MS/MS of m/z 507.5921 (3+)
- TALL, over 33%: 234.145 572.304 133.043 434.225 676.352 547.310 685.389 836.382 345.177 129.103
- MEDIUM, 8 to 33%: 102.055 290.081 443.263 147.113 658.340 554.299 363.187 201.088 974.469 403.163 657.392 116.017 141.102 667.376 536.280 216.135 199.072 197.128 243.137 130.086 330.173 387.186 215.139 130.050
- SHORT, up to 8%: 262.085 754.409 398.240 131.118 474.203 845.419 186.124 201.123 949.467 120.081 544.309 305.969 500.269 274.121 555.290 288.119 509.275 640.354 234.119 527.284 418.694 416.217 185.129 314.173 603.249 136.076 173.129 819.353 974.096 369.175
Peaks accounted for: 147.11 -> y1, 234.15 -> y2, 363.19 -> y3, 434.23 -> y4, 547.31 -> y5, 676.35 -> y6, 836.38 -> y7, 418.69 -> y7^2, 949.47 -> y8, 186.12 -> b1, 443.26 -> b4, 572.30 -> b5, 685.39 -> b6, 845.42 -> b7, 974.47 -> b8, 129.10 -> y1-H2O, 130.09 -> y1-NH3, 216.14 -> y2-H2O, 345.18 -> y3-H2O, 416.22 -> y4-H2O, 658.34 -> y6-H2O, 819.35 -> y7-NH3, 554.30 -> b5-H2O, 667.38 -> b6-H2O, 544.31 -> a5, 657.39 -> a6, 173.13 -> internal-SL-CO, 185.13 -> internal-IA, 201.09 -> internal-AE, 201.12 -> internal-SL, 215.14 -> internal-LE-CO, 243.14 -> internal-LE, 262.09 -> internal-C[Carbamidomethyl]E-CO, 274.12 -> internal-LC[Carbamidomethyl], 288.12 -> internal-AES, 290.08 -> internal-C[Carbamidomethyl]E, 314.17 -> internal-EIA, 387.19 -> internal-GSLE, 403.16 -> internal-ELC[Carbamidomethyl], 474.20 -> internal-C[Carbamidomethyl]EIA, 102.06 -> imm(E), 133.04 -> imm(C(cam))
Shortlist: {"[Carbamidomethyl]-KGSLELC[Carbamidomethyl]EIAESK": 0.50, "K[Carbamidomethyl]GSLELC[Carbamidomethyl]EIAESK": 0.20}
The site of the modification is ambiguous.
Measured neutral mass: 1519.754 Da

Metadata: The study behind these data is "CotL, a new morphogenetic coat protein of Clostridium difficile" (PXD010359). This sample is of Clostridioides difficile 630 origin. Recorded for this sample: strain: 630; material: spores; extract: total spore proteins, urea 8 M. Protease used: trypsin. The spectra come from Q Exactive HF, and fragmentation was by HCD.